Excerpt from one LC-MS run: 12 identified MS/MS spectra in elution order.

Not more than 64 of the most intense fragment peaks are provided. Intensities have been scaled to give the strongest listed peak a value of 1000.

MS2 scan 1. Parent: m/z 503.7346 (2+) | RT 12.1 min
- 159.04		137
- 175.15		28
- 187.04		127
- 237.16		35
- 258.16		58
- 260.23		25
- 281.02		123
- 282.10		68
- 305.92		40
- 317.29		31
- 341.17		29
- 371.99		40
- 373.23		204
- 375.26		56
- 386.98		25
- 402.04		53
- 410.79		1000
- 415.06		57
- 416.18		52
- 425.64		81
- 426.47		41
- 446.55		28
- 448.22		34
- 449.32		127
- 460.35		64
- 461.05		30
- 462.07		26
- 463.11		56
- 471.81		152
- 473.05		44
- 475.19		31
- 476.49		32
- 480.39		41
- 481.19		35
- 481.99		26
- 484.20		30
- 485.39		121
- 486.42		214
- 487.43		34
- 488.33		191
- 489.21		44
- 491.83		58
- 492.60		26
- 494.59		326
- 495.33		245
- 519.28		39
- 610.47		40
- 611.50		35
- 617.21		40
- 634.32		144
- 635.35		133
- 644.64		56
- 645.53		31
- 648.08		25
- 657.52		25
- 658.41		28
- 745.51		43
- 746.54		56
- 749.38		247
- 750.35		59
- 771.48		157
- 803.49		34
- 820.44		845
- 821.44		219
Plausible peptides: {"SVANM[Oxidation]DPTR": 0.99}
Monoisotopic mass: 1005.4549 Da
Matched intensity: 57%
Bond coverage: 6 of 8
Measured neutral mass: 1005.455 Da
Labelled peaks:
- 159.04		137 [a2+]
- 175.15		28 [y1+]
- 187.04		127 [b2+]
- 237.16		35 [none]
- 258.16		58 [none]
- 260.23		25 [none]
- 281.02		123 [none]
- 282.10		68 [none]
- 305.92		40 [none]
- 317.29		31 [none]
- 341.17		29 [none]
- 371.99		40 [none]
- 373.23		204 [y3+]
- 375.26		56 [none]
- 386.98		25 [none]
- 402.04		53 [none]
- 410.79		1000 [y7++]
- 415.06		57 [none]
- 416.18		52 [none]
- 425.64		81 [none]
- 426.47		41 [none]
- 446.55		28 [none]
- 448.22		34 [none]
- 449.32		127 [none]
- 460.35		64 [none]
- 461.05		30 [none]
- 462.07		26 [none]
- 463.11		56 [none]
- 471.81		152 [none]
- 473.05		44 [none]
- 475.19		31 [none]
- 476.49		32 [none]
- 480.39		41 [none]
- 481.19		35 [none]
- 481.99		26 [none]
- 484.20		30 [none]
- 485.39		121 [none]
- 486.42		214 [none]
- 487.43		34 [none]
- 488.33		191 [y4+]
- 489.21		44 [y4+ 13C]
- 491.83		58 [none]
- 492.60		26 [none]
- 494.59		326 [precursor-H2O++]
- 495.33		245 [none]
- 519.28		39 [b5+]
- 610.47		40 [none]
- 611.50		35 [none]
- 617.21		40 [none]
- 634.32		144 [b6+]
- 635.35		133 [y5+]
- 644.64		56 [none]
- 645.53		31 [none]
- 648.08		25 [none]
- 657.52		25 [none]
- 658.41		28 [none]
- 745.51		43 [none]
- 746.54		56 [none]
- 749.38		247 [y6+]
- 750.35		59 [y6+ 13C]
- 771.48		157 [none]
- 803.49		34 [none]
- 820.44		845 [y7+]
- 821.44		219 [y7+ 13C]

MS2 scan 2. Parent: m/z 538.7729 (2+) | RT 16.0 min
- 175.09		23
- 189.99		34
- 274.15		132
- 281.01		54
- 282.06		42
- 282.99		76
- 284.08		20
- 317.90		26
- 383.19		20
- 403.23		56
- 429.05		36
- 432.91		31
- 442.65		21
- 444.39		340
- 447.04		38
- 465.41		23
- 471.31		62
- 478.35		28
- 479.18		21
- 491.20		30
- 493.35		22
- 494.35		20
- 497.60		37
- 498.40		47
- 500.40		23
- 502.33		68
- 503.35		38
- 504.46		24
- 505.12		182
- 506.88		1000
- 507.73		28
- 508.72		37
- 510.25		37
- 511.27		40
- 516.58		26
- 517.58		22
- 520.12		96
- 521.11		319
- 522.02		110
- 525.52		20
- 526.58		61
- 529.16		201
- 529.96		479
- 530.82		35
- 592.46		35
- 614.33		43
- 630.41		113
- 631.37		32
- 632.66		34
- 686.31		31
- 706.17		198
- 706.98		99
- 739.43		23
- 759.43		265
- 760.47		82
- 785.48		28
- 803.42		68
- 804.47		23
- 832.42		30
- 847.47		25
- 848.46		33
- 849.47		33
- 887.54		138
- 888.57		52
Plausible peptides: {"[Acetyl]-M[Oxidation]KEQVEVR": 0.99}
Monoisotopic mass: 1075.5332 Da
Matched intensity: 35%
Bond coverage: 7 of 7
Measured neutral mass: 1075.531 Da
Labelled peaks:
- 175.09		23 [y1+]
- 189.99		34 [b1+]
- 274.15		132 [y2+]
- 281.01		54 [none]
- 282.06		42 [none]
- 282.99		76 [none]
- 284.08		20 [none]
- 317.90		26 [none]
- 383.19		20 [none]
- 403.23		56 [y3+]
- 429.05		36 [none]
- 432.91		31 [none]
- 442.65		21 [none]
- 444.39		340 [y7++]
- 447.04		38 [none]
- 465.41		23 [none]
- 471.31		62 [none]
- 478.35		28 [none]
- 479.18		21 [none]
- 491.20		30 [none]
- 493.35		22 [none]
- 494.35		20 [none]
- 497.60		37 [none]
- 498.40		47 [none]
- 500.40		23 [none]
- 502.33		68 [y4+]
- 503.35		38 [none]
- 504.46		24 [none]
- 505.12		182 [none]
- 506.88		1000 [none]
- 507.73		28 [none]
- 508.72		37 [none]
- 510.25		37 [none]
- 511.27		40 [none]
- 516.58		26 [none]
- 517.58		22 [none]
- 520.12		96 [none]
- 521.11		319 [none]
- 522.02		110 [none]
- 525.52		20 [none]
- 526.58		61 [none]
- 529.16		201 [none]
- 529.96		479 [precursor-H2O++]
- 530.82		35 [none]
- 592.46		35 [none]
- 614.33		43 [none]
- 630.41		113 [y5+]
- 631.37		32 [y5+ 13C]
- 632.66		34 [none]
- 686.31		31 [none]
- 706.17		198 [none]
- 706.98		99 [none]
- 739.43		23 [none]
- 759.43		265 [y6+]
- 760.47		82 [y6+ 13C]
- 785.48		28 [none]
- 803.42		68 [b6+]
- 804.47		23 [b6+ 13C]
- 832.42		30 [none]
- 847.47		25 [none]
- 848.46		33 [none]
- 849.47		33 [none]
- 887.54		138 [y7+]
- 888.57		52 [y7+ 13C]

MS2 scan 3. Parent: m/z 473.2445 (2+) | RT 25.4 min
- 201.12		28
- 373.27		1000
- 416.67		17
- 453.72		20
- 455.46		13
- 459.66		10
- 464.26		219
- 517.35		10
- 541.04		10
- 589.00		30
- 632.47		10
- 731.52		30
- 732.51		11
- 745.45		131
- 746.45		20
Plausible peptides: {"LSPMENVR": 0.90}
Monoisotopic mass: 944.4750 Da
Matched intensity: 90%
Bond coverage: 1 of 7
Measured neutral mass: 944.474 Da
Labelled peaks:
- 201.12		28 [b2+]
- 373.27		1000 [y6++]
- 416.67		17 [none]
- 453.72		20 [none]
- 455.46		13 [none]
- 459.66		10 [none]
- 464.26		219 [precursor-H2O++]
- 517.35		10 [none]
- 541.04		10 [none]
- 589.00		30 [none]
- 632.47		10 [none]
- 731.52		30 [none]
- 732.51		11 [none]
- 745.45		131 [y6+]
- 746.45		20 [y6+ 13C]

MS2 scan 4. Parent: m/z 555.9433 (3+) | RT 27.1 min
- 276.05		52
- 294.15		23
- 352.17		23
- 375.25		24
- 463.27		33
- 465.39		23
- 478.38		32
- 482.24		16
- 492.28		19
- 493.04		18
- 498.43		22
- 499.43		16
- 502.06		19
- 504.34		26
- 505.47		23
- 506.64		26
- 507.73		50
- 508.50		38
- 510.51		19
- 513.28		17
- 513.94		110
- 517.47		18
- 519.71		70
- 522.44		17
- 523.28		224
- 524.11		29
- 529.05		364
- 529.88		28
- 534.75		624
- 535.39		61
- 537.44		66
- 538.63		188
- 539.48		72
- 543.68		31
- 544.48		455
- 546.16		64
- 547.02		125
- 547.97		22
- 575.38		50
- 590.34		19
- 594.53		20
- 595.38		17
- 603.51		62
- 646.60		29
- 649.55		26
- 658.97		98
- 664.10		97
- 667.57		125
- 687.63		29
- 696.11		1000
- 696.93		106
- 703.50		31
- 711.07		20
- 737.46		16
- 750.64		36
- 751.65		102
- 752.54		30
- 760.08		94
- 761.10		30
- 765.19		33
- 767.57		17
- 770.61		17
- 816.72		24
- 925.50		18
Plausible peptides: {"M[Oxidation]QGQEM[Oxidation]ILKAEVEK": 0.99}
Monoisotopic mass: 1664.8113 Da
Matched intensity: 31%
Bond coverage: 9 of 13
Measured neutral mass: 1664.808 Da
Labelled peaks:
- 276.05		52 [none]
- 294.15		23 [none]
- 352.17		23 [none]
- 375.25		24 [y3+]
- 463.27		33 [none]
- 465.39		23 [y8++]
- 478.38		32 [none]
- 482.24		16 [none]
- 492.28		19 [none]
- 493.04		18 [none]
- 498.43		22 [none]
- 499.43		16 [none]
- 502.06		19 [none]
- 504.34		26 [y4+]
- 505.47		23 [none]
- 506.64		26 [none]
- 507.73		50 [none]
- 508.50		38 [none]
- 510.51		19 [none]
- 513.28		17 [none]
- 513.94		110 [none]
- 517.47		18 [none]
- 519.71		70 [none]
- 522.44		17 [none]
- 523.28		224 [none]
- 524.11		29 [none]
- 529.05		364 [none]
- 529.88		28 [none]
- 534.75		624 [none]
- 535.39		61 [none]
- 537.44		66 [none]
- 538.63		188 [y9++]
- 539.48		72 [none]
- 543.68		31 [none]
- 544.48		455 [none]
- 546.16		64 [none]
- 547.02		125 [none]
- 547.97		22 [none]
- 575.38		50 [y5+]
- 590.34		19 [none]
- 594.53		20 [none]
- 595.38		17 [none]
- 603.51		62 [y10++]
- 646.60		29 [none]
- 649.55		26 [none]
- 658.97		98 [none]
- 664.10		97 [none]
- 667.57		125 [y11++]
- 687.63		29 [none]
- 696.11		1000 [y12++ or b12++]
- 696.93		106 [none]
- 703.50		31 [y6+]
- 711.07		20 [none]
- 737.46		16 [none]
- 750.64		36 [none]
- 751.65		102 [none]
- 752.54		30 [none]
- 760.08		94 [y13++]
- 761.10		30 [none]
- 765.19		33 [none]
- 767.57		17 [none]
- 770.61		17 [none]
- 816.72		24 [none]
- 925.50		18 [none]

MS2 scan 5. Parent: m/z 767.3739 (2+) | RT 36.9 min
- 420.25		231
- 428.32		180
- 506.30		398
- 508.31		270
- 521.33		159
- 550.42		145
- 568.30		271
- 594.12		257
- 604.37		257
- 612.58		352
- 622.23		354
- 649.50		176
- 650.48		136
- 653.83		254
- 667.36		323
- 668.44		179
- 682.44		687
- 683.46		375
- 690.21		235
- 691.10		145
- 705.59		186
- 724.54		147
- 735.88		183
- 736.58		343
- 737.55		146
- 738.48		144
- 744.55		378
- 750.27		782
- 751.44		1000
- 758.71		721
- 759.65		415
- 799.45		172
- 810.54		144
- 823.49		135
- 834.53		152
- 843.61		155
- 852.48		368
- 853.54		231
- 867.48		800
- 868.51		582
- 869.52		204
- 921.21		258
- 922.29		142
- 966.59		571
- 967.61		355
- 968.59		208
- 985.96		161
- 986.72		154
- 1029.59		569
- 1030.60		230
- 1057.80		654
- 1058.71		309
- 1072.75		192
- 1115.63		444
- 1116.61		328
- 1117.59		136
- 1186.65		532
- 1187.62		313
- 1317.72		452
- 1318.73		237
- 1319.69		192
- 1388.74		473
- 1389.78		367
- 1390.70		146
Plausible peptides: {"FYTGVVGQPM[Oxidation]YQK": 0.90}
Monoisotopic mass: 1532.7334 Da
Matched intensity: 30%
Bond coverage: 5 of 12
Measured neutral mass: 1532.733 Da
Labelled peaks:
- 420.25		231 [y3-H2O+]
- 428.32		180 [none]
- 506.30		398 [none]
- 508.31		270 [none]
- 521.33		159 [none]
- 550.42		145 [b5-H2O+]
- 568.30		271 [b5+]
- 594.12		257 [none]
- 604.37		257 [none]
- 612.58		352 [y11++]
- 622.23		354 [none]
- 649.50		176 [none]
- 650.48		136 [none]
- 653.83		254 [none]
- 667.36		323 [b6+]
- 668.44		179 [b6+ 13C]
- 682.44		687 [y5+]
- 683.46		375 [y5+ 13C]
- 690.21		235 [none]
- 691.10		145 [none]
- 705.59		186 [none]
- 724.54		147 [b7+]
- 735.88		183 [none]
- 736.58		343 [none]
- 737.55		146 [none]
- 738.48		144 [none]
- 744.55		378 [none]
- 750.27		782 [none]
- 751.44		1000 [none]
- 758.71		721 [precursor-H2O++]
- 759.65		415 [none]
- 799.45		172 [none]
- 810.54		144 [y6+]
- 823.49		135 [none]
- 834.53		152 [b8-H2O+]
- 843.61		155 [none]
- 852.48		368 [b8+]
- 853.54		231 [b8+ 13C]
- 867.48		800 [y7+]
- 868.51		582 [none]
- 869.52		204 [none]
- 921.21		258 [none]
- 922.29		142 [none]
- 966.59		571 [y8+]
- 967.61		355 [y8+ 13C]
- 968.59		208 [none]
- 985.96		161 [none]
- 986.72		154 [none]
- 1029.59		569 [none]
- 1030.60		230 [none]
- 1057.80		654 [none]
- 1058.71		309 [none]
- 1072.75		192 [none]
- 1115.63		444 [none]
- 1116.61		328 [none]
- 1117.59		136 [none]
- 1186.65		532 [none]
- 1187.62		313 [none]
- 1317.72		452 [none]
- 1318.73		237 [none]
- 1319.69		192 [none]
- 1388.74		473 [none]
- 1389.78		367 [none]
- 1390.70		146 [none]

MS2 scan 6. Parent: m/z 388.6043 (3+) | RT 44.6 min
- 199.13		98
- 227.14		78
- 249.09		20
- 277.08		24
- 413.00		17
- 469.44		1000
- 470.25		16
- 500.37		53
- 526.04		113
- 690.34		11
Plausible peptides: {"IIIRPIGIIR": 0.90}
Monoisotopic mass: 1162.7914 Da
Matched intensity: 93%
Bond coverage: 3 of 9
Measured neutral mass: 1162.791 Da
Labelled peaks:
- 199.13		98 [a2+]
- 227.14		78 [b2+]
- 249.09		20 [b4++]
- 277.08		24 [y5-H2O++]
- 413.00		17 [none]
- 469.44		1000 [y8++]
- 470.25		16 [none]
- 500.37		53 [none]
- 526.04		113 [y9++]
- 690.34		11 [none]

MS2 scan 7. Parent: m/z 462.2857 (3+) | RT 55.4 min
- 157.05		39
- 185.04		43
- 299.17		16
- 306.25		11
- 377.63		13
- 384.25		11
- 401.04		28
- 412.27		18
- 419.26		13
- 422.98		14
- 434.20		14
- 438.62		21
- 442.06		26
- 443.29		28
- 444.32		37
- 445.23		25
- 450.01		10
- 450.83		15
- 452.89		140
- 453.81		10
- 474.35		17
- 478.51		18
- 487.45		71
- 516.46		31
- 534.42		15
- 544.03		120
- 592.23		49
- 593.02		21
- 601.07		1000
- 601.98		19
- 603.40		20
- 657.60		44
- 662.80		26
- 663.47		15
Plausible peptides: {"ALNIEKLELTLK": 0.99}
Monoisotopic mass: 1383.8337 Da
Matched intensity: 67%
Bond coverage: 5 of 11
Measured neutral mass: 1383.835 Da
Labelled peaks:
- 157.05		39 [a2+]
- 185.04		43 [b2+]
- 299.17		16 [none]
- 306.25		11 [none]
- 377.63		13 [none]
- 384.25		11 [none]
- 401.04		28 [none]
- 412.27		18 [none]
- 419.26		13 [none]
- 422.98		14 [none]
- 434.20		14 [none]
- 438.62		21 [none]
- 442.06		26 [none]
- 443.29		28 [none]
- 444.32		37 [none]
- 445.23		25 [none]
- 450.01		10 [none]
- 450.83		15 [none]
- 452.89		140 [none]
- 453.81		10 [none]
- 474.35		17 [none]
- 478.51		18 [none]
- 487.45		71 [y8++]
- 516.46		31 [none]
- 534.42		15 [none]
- 544.03		120 [y9++]
- 592.23		49 [none]
- 593.02		21 [none]
- 601.07		1000 [y10++]
- 601.98		19 [none]
- 603.40		20 [y5+]
- 657.60		44 [y11++]
- 662.80		26 [none]
- 663.47		15 [none]

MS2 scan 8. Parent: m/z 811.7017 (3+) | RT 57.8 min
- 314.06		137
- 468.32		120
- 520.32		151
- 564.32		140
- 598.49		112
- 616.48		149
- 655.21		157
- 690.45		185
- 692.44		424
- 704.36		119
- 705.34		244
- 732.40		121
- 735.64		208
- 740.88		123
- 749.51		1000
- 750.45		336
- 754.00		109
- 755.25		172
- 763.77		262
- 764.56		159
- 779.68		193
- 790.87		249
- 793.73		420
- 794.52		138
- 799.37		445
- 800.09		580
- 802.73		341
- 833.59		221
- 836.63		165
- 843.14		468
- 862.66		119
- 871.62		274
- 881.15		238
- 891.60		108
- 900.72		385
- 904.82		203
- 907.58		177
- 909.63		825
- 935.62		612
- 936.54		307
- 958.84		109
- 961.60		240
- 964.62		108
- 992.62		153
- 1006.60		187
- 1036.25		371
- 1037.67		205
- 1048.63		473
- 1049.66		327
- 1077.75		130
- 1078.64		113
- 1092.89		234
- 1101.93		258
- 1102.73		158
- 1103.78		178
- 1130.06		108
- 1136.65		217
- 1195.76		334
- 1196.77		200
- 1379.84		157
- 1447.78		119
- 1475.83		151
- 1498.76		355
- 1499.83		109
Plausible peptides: {"GVASSTLGYAGGDGSFAWGGANSMGR": 0.90}
Monoisotopic mass: 2432.0815 Da
Matched intensity: 53%
Bond coverage: 15 of 25
Measured neutral mass: 2432.083 Da
Labelled peaks:
- 314.06		137 [none]
- 468.32		120 [y9++]
- 520.32		151 [none]
- 564.32		140 [y5+]
- 598.49		112 [b7-H2O+]
- 616.48		149 [b7+]
- 655.21		157 [none]
- 690.45		185 [none]
- 692.44		424 [y7+]
- 704.36		119 [none]
- 705.34		244 [none]
- 732.40		121 [y8-NH3+]
- 735.64		208 [y15++]
- 740.88		123 [none]
- 749.51		1000 [y8+]
- 750.45		336 [y8+ 13C]
- 754.00		109 [none]
- 755.25		172 [none]
- 763.77		262 [y16++]
- 764.56		159 [none]
- 779.68		193 [none]
- 790.87		249 [none]
- 793.73		420 [none]
- 794.52		138 [none]
- 799.37		445 [y17++]
- 800.09		580 [none]
- 802.73		341 [none]
- 833.59		221 [none]
- 836.63		165 [b9+]
- 843.14		468 [b18++]
- 862.66		119 [b19-H2O++]
- 871.62		274 [b19++]
- 881.15		238 [y18++]
- 891.60		108 [none]
- 900.72		385 [none]
- 904.82		203 [none]
- 907.58		177 [b10+]
- 909.63		825 [y19++]
- 935.62		612 [y9+ or b21++]
- 936.54		307 [none]
- 958.84		109 [none]
- 961.60		240 [none]
- 964.62		108 [b11+]
- 992.62		153 [b22++]
- 1006.60		187 [y10+]
- 1036.25		371 [b23++]
- 1037.67		205 [none]
- 1048.63		473 [none]
- 1049.66		327 [none]
- 1077.75		130 [none]
- 1078.64		113 [none]
- 1092.89		234 [b24-H2O++]
- 1101.93		258 [b24++]
- 1102.73		158 [none]
- 1103.78		178 [y23++]
- 1130.06		108 [b25++ or y24-H2O++]
- 1136.65		217 [b13+]
- 1195.76		334 [none]
- 1196.77		200 [none]
- 1379.84		157 [none]
- 1447.78		119 [none]
- 1475.83		151 [none]
- 1498.76		355 [b17+]
- 1499.83		109 [b17+ 13C]

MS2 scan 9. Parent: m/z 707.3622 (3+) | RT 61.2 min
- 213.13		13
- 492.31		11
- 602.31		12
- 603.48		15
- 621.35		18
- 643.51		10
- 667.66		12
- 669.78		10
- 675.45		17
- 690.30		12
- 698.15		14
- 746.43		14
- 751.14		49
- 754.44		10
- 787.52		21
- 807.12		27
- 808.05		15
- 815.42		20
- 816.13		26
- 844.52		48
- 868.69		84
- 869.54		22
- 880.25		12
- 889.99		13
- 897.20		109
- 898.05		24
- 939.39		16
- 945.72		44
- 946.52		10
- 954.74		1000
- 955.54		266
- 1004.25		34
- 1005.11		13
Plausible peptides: {"LVDGPMAMVFVKDDPVATSK": 0.90}
Monoisotopic mass: 2119.0693 Da
Matched intensity: 64%
Bond coverage: 4 of 19
Measured neutral mass: 2119.065 Da
Labelled peaks:
- 213.13		13 [none]
- 492.31		11 [none]
- 602.31		12 [none]
- 603.48		15 [none]
- 621.35		18 [none]
- 643.51		10 [none]
- 667.66		12 [none]
- 669.78		10 [none]
- 675.45		17 [none]
- 690.30		12 [none]
- 698.15		14 [none]
- 746.43		14 [none]
- 751.14		49 [b14-H2O++]
- 754.44		10 [none]
- 787.52		21 [a8+]
- 807.12		27 [none]
- 808.05		15 [none]
- 815.42		20 [none]
- 816.13		26 [none]
- 844.52		48 [none]
- 868.69		84 [y16++]
- 869.54		22 [none]
- 880.25		12 [none]
- 889.99		13 [none]
- 897.20		109 [y17++]
- 898.05		24 [none]
- 939.39		16 [none]
- 945.72		44 [none]
- 946.52		10 [none]
- 954.74		1000 [y18++]
- 955.54		266 [none]
- 1004.25		34 [y19++]
- 1005.11		13 [none]

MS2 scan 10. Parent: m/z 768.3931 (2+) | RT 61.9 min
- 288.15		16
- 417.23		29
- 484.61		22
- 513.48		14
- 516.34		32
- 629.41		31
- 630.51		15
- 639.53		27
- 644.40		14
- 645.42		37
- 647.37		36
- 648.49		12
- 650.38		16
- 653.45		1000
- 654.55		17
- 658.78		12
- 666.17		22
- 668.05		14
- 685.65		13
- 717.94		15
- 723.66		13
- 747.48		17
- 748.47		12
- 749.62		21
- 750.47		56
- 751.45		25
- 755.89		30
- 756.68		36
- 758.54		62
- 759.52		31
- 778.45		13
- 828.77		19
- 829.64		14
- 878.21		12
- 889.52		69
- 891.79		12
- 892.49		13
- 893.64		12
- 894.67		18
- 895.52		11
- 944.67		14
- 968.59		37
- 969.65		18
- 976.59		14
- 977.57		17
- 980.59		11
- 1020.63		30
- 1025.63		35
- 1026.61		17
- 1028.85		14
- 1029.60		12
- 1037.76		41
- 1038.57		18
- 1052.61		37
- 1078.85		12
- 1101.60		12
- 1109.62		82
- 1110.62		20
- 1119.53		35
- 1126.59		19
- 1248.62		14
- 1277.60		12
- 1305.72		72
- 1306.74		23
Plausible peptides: {"TEPVGYMELVEIR": 0.99}
Monoisotopic mass: 1534.7701 Da
Matched intensity: 61%
Bond coverage: 7 of 12
Measured neutral mass: 1534.772 Da
Labelled peaks:
- 288.15		16 [none]
- 417.23		29 [y3+]
- 484.61		22 [none]
- 513.48		14 [none]
- 516.34		32 [y4+]
- 629.41		31 [none]
- 630.51		15 [none]
- 639.53		27 [none]
- 644.40		14 [none]
- 645.42		37 [none]
- 647.37		36 [b6+]
- 648.49		12 [b6+ 13C]
- 650.38		16 [none]
- 653.45		1000 [y11++]
- 654.55		17 [none]
- 658.78		12 [none]
- 666.17		22 [none]
- 668.05		14 [none]
- 685.65		13 [none]
- 717.94		15 [none]
- 723.66		13 [none]
- 747.48		17 [none]
- 748.47		12 [none]
- 749.62		21 [none]
- 750.47		56 [a7+]
- 751.45		25 [none]
- 755.89		30 [none]
- 756.68		36 [none]
- 758.54		62 [y6+]
- 759.52		31 [none]
- 778.45		13 [none]
- 828.77		19 [none]
- 829.64		14 [none]
- 878.21		12 [none]
- 889.52		69 [none]
- 891.79		12 [none]
- 892.49		13 [none]
- 893.64		12 [none]
- 894.67		18 [none]
- 895.52		11 [none]
- 944.67		14 [none]
- 968.59		37 [none]
- 969.65		18 [none]
- 976.59		14 [none]
- 977.57		17 [none]
- 980.59		11 [none]
- 1020.63		30 [b9+]
- 1025.63		35 [none]
- 1026.61		17 [none]
- 1028.85		14 [none]
- 1029.60		12 [none]
- 1037.76		41 [none]
- 1038.57		18 [none]
- 1052.61		37 [y8+]
- 1078.85		12 [none]
- 1101.60		12 [none]
- 1109.62		82 [y9+]
- 1110.62		20 [y9+ 13C]
- 1119.53		35 [b10+]
- 1126.59		19 [none]
- 1248.62		14 [none]
- 1277.60		12 [none]
- 1305.72		72 [y11+]
- 1306.74		23 [y11+ 13C]

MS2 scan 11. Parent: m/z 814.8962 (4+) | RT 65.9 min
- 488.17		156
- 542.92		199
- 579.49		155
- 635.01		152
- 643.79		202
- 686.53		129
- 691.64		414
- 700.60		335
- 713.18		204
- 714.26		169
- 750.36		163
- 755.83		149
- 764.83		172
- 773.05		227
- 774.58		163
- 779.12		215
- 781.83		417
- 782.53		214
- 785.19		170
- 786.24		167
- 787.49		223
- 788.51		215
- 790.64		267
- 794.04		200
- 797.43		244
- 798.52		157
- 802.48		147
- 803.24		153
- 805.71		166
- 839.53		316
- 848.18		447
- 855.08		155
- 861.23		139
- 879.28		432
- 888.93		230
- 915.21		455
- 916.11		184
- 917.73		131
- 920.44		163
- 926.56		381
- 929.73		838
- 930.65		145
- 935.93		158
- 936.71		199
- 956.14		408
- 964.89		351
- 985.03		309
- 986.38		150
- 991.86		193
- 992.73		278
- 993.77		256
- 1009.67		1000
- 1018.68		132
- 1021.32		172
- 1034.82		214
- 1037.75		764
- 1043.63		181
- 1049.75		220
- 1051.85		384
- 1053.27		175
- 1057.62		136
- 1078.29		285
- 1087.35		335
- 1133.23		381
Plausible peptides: {"AIHTSYPSNLSDLYDPAGAQYIDSTLASGTK": 0.90}
Monoisotopic mass: 3255.5572 Da
Matched intensity: 28%
Bond coverage: 9 of 30
Measured neutral mass: 3255.556 Da
Labelled peaks:
- 488.17		156 [none]
- 542.92		199 [b10++]
- 579.49		155 [none]
- 635.01		152 [none]
- 643.79		202 [b12++]
- 686.53		129 [none]
- 691.64		414 [none]
- 700.60		335 [b13++]
- 713.18		204 [none]
- 714.26		169 [none]
- 750.36		163 [none]
- 755.83		149 [none]
- 764.83		172 [none]
- 773.05		227 [none]
- 774.58		163 [none]
- 779.12		215 [none]
- 781.83		417 [b14++]
- 782.53		214 [none]
- 785.19		170 [none]
- 786.24		167 [none]
- 787.49		223 [none]
- 788.51		215 [none]
- 790.64		267 [y16++]
- 794.04		200 [none]
- 797.43		244 [none]
- 798.52		157 [none]
- 802.48		147 [none]
- 803.24		153 [none]
- 805.71		166 [none]
- 839.53		316 [b15++]
- 848.18		447 [y17++]
- 855.08		155 [none]
- 861.23		139 [none]
- 879.28		432 [y9+]
- 888.93		230 [none]
- 915.21		455 [none]
- 916.11		184 [none]
- 917.73		131 [none]
- 920.44		163 [none]
- 926.56		381 [none]
- 929.73		838 [y18++]
- 930.65		145 [none]
- 935.93		158 [none]
- 936.71		199 [none]
- 956.14		408 [none]
- 964.89		351 [none]
- 985.03		309 [none]
- 986.38		150 [none]
- 991.86		193 [none]
- 992.73		278 [none]
- 993.77		256 [none]
- 1009.67		1000 [none]
- 1018.68		132 [none]
- 1021.32		172 [none]
- 1034.82		214 [none]
- 1037.75		764 [none]
- 1043.63		181 [y20++]
- 1049.75		220 [none]
- 1051.85		384 [b20++]
- 1053.27		175 [none]
- 1057.62		136 [none]
- 1078.29		285 [none]
- 1087.35		335 [y21++]
- 1133.23		381 [b21++]

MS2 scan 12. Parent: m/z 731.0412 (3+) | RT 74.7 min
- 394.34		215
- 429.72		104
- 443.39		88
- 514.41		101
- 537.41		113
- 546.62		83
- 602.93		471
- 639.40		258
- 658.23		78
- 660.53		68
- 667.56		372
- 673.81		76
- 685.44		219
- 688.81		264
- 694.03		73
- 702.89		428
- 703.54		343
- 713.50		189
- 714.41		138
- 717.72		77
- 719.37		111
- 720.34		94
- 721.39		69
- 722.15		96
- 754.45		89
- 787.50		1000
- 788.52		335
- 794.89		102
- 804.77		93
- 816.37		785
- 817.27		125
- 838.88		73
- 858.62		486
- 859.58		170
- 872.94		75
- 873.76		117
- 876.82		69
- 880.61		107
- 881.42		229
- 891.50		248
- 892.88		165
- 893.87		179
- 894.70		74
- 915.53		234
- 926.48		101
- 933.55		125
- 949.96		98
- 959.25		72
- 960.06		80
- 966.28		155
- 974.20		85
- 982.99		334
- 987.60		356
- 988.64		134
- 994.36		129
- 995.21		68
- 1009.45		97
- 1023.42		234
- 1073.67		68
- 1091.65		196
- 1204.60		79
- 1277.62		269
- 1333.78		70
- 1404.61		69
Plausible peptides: {"FLSETDVVSLIEAPDEATVR": 0.90}
Monoisotopic mass: 2190.1056 Da
Matched intensity: 39%
Bond coverage: 7 of 19
Measured neutral mass: 2190.102 Da
Labelled peaks:
- 394.34		215 [y7++]
- 429.72		104 [none]
- 443.39		88 [none]
- 514.41		101 [none]
- 537.41		113 [b10-H2O++]
- 546.62		83 [b10++]
- 602.93		471 [b11++]
- 639.40		258 [none]
- 658.23		78 [none]
- 660.53		68 [none]
- 667.56		372 [b12++]
- 673.81		76 [none]
- 685.44		219 [none]
- 688.81		264 [none]
- 694.03		73 [b13-H2O++]
- 702.89		428 [b13++]
- 703.54		343 [none]
- 713.50		189 [none]
- 714.41		138 [none]
- 717.72		77 [none]
- 719.37		111 [none]
- 720.34		94 [none]
- 721.39		69 [none]
- 722.15		96 [none]
- 754.45		89 [none]
- 787.50		1000 [y7+]
- 788.52		335 [y7+ 13C]
- 794.89		102 [none]
- 804.77		93 [none]
- 816.37		785 [none]
- 817.27		125 [none]
- 838.88		73 [none]
- 858.62		486 [none]
- 859.58		170 [none]
- 872.94		75 [none]
- 873.76		117 [b16++]
- 876.82		69 [none]
- 880.61		107 [none]
- 881.42		229 [none]
- 891.50		248 [b8+]
- 892.88		165 [none]
- 893.87		179 [none]
- 894.70		74 [none]
- 915.53		234 [none]
- 926.48		101 [none]
- 933.55		125 [none]
- 949.96		98 [none]
- 959.25		72 [none]
- 960.06		80 [none]
- 966.28		155 [y18++]
- 974.20		85 [none]
- 982.99		334 [none]
- 987.60		356 [y9+]
- 988.64		134 [y9+ 13C]
- 994.36		129 [none]
- 995.21		68 [none]
- 1009.45		97 [none]
- 1023.42		234 [none]
- 1073.67		68 [b10-H2O+]
- 1091.65		196 [b10+]
- 1204.60		79 [b11+]
- 1277.62		269 [none]
- 1333.78		70 [b12+]
- 1404.61		69 [none]

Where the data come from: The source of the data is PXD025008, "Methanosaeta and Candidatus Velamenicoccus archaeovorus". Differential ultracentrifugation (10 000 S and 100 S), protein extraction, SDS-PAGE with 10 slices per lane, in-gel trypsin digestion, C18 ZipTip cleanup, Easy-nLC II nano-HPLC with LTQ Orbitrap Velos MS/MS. Enzymatic digestion was performed using trypsin. Acquired on LTQ Orbitrap Velos with CID. MS2 resolution: low (0.5 m/z tolerance).